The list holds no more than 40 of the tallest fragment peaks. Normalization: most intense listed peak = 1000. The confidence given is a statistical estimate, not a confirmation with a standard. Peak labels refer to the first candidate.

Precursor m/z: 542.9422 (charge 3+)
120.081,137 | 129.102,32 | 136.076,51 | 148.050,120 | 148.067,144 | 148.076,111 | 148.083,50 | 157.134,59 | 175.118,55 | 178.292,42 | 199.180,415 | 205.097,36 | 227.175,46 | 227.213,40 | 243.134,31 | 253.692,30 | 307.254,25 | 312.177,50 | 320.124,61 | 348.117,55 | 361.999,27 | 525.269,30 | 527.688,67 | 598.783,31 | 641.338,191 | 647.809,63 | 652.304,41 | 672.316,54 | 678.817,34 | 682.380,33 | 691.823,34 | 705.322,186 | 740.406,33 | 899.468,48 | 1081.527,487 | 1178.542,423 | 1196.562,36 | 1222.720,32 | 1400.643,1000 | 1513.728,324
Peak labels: 175.118 y1; 312.177 y2; 641.338 y5; 740.406 y6; 1081.527 y9; 1196.562 y10; 598.783 y10++; 672.316 y11++; 1400.643 y12; 1513.728 y13; 227.175 b2; 1178.542 y10-H2O; 691.823 y12-H2O++; 199.180 a2; 205.097 GF internal; 320.124 GFS[Formyl] internal; 120.081 imm F
Peptide matches:
1. IIGFS[Formyl]PDEVESIHR [probable, 90%]
Modifications: formylation on S5 | Molecular formula: C72H111N19O24 | Calculated monoisotopic mass: 1625.8049 Da | Mass error: -0.1 ppm | Intensity explained: 72% | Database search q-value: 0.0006 | Taxon: Mus musculus | Precursor neutral mass: 1625.805 Da

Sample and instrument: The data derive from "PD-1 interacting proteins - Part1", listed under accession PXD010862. The sample was obtained from Mus musculus. Conditions of this sample: material: CD4+ effector T cells; extract: Strep-Tactin affinity purification of PD-1 complexes. Proteins were cut into peptides with trypsin. The experiment used Orbitrap Fusion Lumos as its mass spectrometer. These are deconvoluted peaks, so an ion of higher charge, the precursor included, can appear at its 1+ m/z.